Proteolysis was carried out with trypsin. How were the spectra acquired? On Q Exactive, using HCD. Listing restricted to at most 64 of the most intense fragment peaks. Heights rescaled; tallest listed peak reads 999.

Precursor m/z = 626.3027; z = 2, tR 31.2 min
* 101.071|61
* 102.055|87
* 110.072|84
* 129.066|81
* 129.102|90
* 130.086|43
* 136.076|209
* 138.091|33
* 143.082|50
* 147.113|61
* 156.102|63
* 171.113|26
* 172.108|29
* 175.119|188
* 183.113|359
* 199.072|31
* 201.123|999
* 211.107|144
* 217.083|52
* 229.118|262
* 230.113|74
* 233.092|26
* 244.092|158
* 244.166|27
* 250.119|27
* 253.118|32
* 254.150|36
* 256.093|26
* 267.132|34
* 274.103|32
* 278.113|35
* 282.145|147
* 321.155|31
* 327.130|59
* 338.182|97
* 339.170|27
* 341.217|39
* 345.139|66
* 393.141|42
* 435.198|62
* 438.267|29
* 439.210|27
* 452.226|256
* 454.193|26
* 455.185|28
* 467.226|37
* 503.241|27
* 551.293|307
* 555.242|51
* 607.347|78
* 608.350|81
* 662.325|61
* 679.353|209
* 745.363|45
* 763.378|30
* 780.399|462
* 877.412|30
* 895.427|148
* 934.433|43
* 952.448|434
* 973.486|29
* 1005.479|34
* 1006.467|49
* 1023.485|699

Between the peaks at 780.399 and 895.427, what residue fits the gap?
Observed 115.028, residue mass 115.027, matched to aspartate (D).

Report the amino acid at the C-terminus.
Arginine (R).

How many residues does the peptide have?
Its length is 11 residues.

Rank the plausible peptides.
EVAGDTQVNYR
Estimated confidence: firm, 99%
Runners-up: nothing close

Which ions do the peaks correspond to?
m/z 101.071: immonium Q
m/z 102.055: a_1
m/z 129.066: internal-AG
m/z 136.076: immonium Y
m/z 171.113: internal-VA
m/z 175.119: y_1
m/z 199.072: internal-DT-H2O
m/z 201.123: a_2
m/z 211.107: b_2-H2O
m/z 217.083: internal-DT
m/z 229.118: b_2
m/z 230.113: internal-TQ
m/z 244.092: internal-AGD
m/z 250.119: internal-NY-CO
m/z 256.093: internal-GDT-H2O
m/z 274.103: internal-GDT
m/z 278.113: internal-NY
m/z 282.145: b_3-H2O
m/z 321.155: y_2-NH3
m/z 327.130: internal-DTQ-H2O
m/z 338.182: y_2
m/z 345.139: internal-DTQ
m/z 435.198: y_3-NH3
m/z 439.210: y_7-H2O²⁺
m/z 452.226: y_3
m/z 454.193: b_5-H2O
m/z 503.241: y_9-H2O²⁺
m/z 551.293: y_4
m/z 555.242: b_6-H2O
m/z 662.325: y_5-NH3
m/z 679.353: y_5
m/z 763.378: y_6-NH3
m/z 780.399: y_6
m/z 877.412: y_7-H2O
m/z 895.427: y_7
m/z 934.433: y_8-H2O
m/z 952.448: y_8
m/z 1005.479: y_9-H2O
m/z 1006.467: y_9-NH3
m/z 1023.485: y_9

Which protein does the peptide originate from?
Zinc-finger protein at 72D, isoform B (Zn72D, Q86BI3), residues 627 to 637.

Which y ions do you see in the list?
y1, y2, y3, y4, y5, y6, y7, y8 and y9.

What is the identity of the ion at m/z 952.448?
mz=952.448; ion=y_8; description=the last 8 residues (GDTQVNYR), charge 1+

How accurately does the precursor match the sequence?
Against the calculated m/z of 626.3018, the error is +1.4 ppm.